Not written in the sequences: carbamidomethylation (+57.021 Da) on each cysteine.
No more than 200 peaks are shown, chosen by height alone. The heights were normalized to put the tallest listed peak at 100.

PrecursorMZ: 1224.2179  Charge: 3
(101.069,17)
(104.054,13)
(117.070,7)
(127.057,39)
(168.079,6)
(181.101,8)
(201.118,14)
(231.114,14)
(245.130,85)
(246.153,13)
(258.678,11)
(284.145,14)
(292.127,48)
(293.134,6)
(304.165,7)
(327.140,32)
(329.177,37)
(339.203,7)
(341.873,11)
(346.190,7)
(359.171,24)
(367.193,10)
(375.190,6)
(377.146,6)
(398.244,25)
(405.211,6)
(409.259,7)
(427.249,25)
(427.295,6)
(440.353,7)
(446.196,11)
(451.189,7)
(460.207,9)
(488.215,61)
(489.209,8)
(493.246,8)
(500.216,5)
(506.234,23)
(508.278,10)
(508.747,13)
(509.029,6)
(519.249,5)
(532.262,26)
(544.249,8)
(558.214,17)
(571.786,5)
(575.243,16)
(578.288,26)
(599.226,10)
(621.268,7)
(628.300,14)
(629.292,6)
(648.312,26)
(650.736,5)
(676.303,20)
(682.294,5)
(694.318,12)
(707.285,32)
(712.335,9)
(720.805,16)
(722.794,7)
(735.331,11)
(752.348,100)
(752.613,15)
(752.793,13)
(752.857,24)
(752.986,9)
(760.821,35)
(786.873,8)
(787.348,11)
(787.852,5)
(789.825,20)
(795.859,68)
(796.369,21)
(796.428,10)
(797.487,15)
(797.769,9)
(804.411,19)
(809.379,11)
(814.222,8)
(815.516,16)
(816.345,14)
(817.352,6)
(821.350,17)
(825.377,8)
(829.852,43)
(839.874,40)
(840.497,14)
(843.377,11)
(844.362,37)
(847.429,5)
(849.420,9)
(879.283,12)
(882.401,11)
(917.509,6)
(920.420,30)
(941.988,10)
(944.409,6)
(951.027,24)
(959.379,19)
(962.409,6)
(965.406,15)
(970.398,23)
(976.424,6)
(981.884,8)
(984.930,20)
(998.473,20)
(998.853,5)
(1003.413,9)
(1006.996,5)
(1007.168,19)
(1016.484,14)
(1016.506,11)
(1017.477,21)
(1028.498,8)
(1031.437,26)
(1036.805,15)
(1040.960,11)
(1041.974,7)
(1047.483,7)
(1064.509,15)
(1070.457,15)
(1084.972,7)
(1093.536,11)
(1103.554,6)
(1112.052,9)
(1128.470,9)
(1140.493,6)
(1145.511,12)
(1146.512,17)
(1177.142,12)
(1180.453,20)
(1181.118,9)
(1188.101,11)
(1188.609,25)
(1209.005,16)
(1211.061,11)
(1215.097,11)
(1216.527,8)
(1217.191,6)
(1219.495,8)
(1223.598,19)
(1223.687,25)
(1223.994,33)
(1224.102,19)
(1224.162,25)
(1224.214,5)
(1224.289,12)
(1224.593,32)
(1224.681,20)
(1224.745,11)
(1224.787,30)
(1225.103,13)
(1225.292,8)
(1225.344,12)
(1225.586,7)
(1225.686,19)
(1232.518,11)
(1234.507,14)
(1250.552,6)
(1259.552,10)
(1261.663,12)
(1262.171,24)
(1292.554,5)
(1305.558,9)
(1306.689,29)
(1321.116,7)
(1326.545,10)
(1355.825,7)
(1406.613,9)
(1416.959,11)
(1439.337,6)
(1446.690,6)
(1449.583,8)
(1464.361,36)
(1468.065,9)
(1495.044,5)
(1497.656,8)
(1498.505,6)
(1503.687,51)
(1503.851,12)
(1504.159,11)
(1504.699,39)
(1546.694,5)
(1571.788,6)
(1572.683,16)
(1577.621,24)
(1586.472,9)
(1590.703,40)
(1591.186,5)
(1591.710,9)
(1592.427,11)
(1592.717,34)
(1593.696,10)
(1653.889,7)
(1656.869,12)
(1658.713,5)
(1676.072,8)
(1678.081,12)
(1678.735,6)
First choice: YYGSGALMTSAMSEQVYQISPFNEPDGVAAMEAR
Confidence in the match: highly likely
Chemical formula: C159H240N40O54S3 | Monoisotopic mass: 3669.6426 Da | Error: -2.9 ppm | Intensity explained: 25% | Backbone bonds with an ion: 17 of 33 | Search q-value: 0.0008
Peak annotations: 104.054 [immonium M], 246.153 [y2], 327.140 [b2], 359.171 [internal PFN], 377.146 [internal SAMS], 405.211 [internal YQI], 488.215 [internal PFNE], 489.209 [y4-NH3], 506.234 [y4], 508.747 [y10(2+)], 648.312 [y6], 694.318 [b7-H2O], 712.335 [b7], 752.348 [y14(2+)], 786.873 [y15-H2O(2+)], 787.348 [y15-NH3(2+)], 787.852 [y15-NH3(2+) M+1], 795.859 [y15(2+)], 804.411 [y8], 843.377 [b8], 944.409 [b9], 998.473 [y10-H2O], 1016.484 [y10], 1031.437 [b10], 1047.483 [y19(2+)], 1145.511 [y11], 1146.512 [y11 M+1], 1211.061 [y22-NH3(2+)], 1224.214 [parent(3+)], 1259.552 [y12], 1406.613 [y13], 1449.583 [b14], 1503.687 [y14], 1504.699 [y14 M+1], 1572.683 [y15-H2O], 1590.703 [y15], 1591.710 [y15 M+1], 1658.713 [b16-H2O]

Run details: Peptides were produced with trypsin as the protease. These are CID spectra.